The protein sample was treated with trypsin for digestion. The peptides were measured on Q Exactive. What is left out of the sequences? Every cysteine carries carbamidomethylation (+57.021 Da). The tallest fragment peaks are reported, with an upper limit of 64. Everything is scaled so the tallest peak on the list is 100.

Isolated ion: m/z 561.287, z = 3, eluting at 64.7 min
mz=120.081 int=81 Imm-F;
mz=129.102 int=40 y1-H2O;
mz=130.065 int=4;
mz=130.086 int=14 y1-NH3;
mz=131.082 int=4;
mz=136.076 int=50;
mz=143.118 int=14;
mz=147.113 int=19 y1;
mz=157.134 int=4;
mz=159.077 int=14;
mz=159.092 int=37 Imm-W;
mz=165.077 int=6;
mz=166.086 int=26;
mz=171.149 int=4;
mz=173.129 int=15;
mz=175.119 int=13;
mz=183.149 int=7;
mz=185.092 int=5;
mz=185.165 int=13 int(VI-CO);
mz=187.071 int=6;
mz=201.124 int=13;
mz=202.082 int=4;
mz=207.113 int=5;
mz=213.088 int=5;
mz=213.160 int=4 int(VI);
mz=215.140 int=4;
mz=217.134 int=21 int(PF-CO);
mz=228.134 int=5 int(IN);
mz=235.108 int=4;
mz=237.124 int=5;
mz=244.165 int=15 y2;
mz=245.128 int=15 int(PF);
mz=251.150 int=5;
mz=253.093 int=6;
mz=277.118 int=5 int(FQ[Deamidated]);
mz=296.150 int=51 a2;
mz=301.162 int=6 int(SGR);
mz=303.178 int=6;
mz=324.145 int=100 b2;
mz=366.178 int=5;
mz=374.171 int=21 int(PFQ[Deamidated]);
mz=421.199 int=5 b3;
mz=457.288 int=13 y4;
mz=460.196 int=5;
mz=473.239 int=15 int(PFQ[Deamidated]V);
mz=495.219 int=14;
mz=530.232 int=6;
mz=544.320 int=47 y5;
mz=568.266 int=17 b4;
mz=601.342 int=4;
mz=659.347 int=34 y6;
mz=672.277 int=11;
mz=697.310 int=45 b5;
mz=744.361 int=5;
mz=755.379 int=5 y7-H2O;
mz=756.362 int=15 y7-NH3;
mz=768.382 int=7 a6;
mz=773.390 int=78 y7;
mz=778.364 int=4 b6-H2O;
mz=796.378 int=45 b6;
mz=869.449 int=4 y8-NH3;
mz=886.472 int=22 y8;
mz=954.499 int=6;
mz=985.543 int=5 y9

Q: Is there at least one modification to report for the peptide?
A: Affirmative: deamidation on Q5.

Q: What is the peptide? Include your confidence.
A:
1) HWPFQ[Deamidated]VINDSGRPK (confidence 99%)

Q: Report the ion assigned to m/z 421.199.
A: The identity of the m/z 421.199 peak is b3: the first 3 residues (HWP), charge 1+.